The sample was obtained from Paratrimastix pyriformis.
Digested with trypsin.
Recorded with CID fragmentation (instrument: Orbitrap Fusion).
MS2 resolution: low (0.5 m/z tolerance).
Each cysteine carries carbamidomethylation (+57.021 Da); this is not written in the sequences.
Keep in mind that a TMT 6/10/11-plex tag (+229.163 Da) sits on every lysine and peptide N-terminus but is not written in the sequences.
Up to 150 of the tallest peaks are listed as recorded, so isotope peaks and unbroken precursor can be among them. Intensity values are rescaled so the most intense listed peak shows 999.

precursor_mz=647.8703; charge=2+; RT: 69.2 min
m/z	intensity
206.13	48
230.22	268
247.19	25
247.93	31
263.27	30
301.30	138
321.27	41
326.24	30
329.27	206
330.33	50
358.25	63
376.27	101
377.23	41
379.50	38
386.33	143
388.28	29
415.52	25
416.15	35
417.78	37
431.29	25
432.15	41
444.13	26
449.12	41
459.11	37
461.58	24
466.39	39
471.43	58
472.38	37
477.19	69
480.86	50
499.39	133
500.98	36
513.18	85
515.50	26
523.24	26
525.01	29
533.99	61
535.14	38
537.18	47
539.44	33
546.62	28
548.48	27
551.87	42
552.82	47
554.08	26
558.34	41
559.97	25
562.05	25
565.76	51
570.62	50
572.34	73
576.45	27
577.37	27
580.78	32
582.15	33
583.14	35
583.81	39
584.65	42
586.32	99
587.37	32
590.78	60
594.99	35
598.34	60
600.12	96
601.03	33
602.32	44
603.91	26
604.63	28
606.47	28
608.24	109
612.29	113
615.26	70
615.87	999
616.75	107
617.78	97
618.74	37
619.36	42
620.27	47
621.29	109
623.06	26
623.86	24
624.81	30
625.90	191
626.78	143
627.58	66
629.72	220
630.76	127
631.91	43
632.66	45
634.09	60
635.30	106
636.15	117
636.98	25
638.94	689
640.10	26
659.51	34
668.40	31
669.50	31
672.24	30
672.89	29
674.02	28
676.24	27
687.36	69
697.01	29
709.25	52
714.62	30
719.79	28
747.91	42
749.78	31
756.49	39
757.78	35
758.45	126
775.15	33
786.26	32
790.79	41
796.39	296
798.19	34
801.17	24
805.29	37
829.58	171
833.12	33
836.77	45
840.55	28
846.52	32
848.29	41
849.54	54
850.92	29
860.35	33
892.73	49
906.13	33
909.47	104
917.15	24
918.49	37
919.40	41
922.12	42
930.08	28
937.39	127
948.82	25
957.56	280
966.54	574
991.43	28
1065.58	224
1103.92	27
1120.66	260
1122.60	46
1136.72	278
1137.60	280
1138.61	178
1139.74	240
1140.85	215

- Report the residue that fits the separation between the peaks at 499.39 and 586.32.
  That is a gap of 86.93, so it matches serine (S) (residue mass 87.03).

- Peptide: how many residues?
  11 amino acid residues.

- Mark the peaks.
  230.22 (y3+), 329.27 (y4+), 499.39 (y6+), 586.32 (y7+), 909.47 (y10+), 386.33 (b1+), 515.50 (b2+), 612.29 (b3+), 796.39 (b5+), 966.54 (b7+), 1065.58 (b8+), 1122.60 (b9+), 849.54 (b6-H2O+), 638.94 (p-H2O++), 587.37 (y7+ iso1)

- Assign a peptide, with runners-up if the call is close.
  REPPSAVVGPG
Confidence in the match: strong

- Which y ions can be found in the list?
  y3, y4, y6, y7 and y10.

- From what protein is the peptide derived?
  UNC93-like protein MFSD11 (PAPYR_10924, A0ABQ8U9V6), residues 480 to 490.

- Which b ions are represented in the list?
  b1, b2, b3, b5, b7, b8 and b9.

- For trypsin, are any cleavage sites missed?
  Yes: after R1 (1 in all).